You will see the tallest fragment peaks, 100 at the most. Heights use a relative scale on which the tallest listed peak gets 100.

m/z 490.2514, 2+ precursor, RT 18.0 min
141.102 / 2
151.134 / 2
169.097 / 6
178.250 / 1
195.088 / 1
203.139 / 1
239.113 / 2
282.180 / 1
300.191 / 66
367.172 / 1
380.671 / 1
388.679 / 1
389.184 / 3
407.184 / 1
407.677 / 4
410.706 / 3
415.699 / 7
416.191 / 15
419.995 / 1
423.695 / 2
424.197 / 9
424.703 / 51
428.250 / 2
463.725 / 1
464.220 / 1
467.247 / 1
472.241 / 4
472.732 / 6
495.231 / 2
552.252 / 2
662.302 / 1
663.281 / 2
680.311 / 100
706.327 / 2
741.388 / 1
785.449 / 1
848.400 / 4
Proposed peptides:
1. THQQGQPAL (confidence 0.99)
Modifications: none
Precursor mass error: -0.0 ppm
Share of listed intensity explained: 87%
Cleavages seen: 7 of 8
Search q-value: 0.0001
Protein: Transforming acidic coiled-coil-containing protein 3 (TACC3, Q9Y6A5)
Position in protein: 510-518
Measured neutral mass: 978.488 Da
Interpreted peaks:
int. PA-CO	141.102
int. PA	169.097
y2	203.139
b2	239.113
y3-H2O	282.180
y3	300.191
b3	367.172
b7-NH3 2+	380.671
b7 2+	389.184
b8-H2O 2+	415.699
b8-NH3 2+	416.191
b8 2+	424.703
y4	428.250
b4	495.231
b5	552.252
b6-H2O	662.302
b6-NH3	663.281
b6	680.311
y7	741.388
b8	848.400

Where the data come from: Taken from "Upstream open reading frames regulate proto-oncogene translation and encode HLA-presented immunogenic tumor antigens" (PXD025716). Organism of origin: Homo sapiens. Sample details: material: CD34-enriched hematopoietic progenitor cells from mobilized blood; clinical group: benign (no hematological malignancy); extract: HLA class I peptides (W6/32 immunoaffinity); method: nano-LC-MS/MS, Orbitrap Fusion Lumos, CID, positive. No protease step here; the peptides were measured undigested. Dissociation method: CID.